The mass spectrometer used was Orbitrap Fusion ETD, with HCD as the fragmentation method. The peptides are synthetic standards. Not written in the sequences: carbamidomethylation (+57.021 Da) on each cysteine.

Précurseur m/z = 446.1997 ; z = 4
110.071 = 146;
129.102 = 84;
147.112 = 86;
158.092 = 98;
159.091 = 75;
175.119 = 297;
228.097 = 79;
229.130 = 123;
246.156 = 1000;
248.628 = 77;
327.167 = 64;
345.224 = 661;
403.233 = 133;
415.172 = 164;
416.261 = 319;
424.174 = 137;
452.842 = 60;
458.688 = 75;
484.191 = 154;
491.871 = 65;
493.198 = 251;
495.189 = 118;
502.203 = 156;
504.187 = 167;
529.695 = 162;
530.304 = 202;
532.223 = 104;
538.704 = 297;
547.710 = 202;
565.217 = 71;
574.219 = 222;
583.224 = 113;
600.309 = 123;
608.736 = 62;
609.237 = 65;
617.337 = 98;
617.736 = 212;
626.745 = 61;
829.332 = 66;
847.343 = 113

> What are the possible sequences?
EAHGHWECSASNAVAR
Probability: 99%
Next best: none

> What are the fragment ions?
mz,ion
110.071,H immonium
158.092,y1-17
159.091,W immonium
175.119,y1
229.130,y2-17
246.156,y2
345.224,y3
415.172,b7-18^2
416.261,y4
424.174,b7^2
495.189,b8-18^2
504.187,b8^2
530.304,y5
532.223,b5
538.704,b9-18^2
547.710,b9^2
574.219,b10-18^2
583.224,b10^2
600.309,y6-17
617.337,y6
617.736,b11-18^2
626.745,b11^2
829.332,b7-18
847.343,b7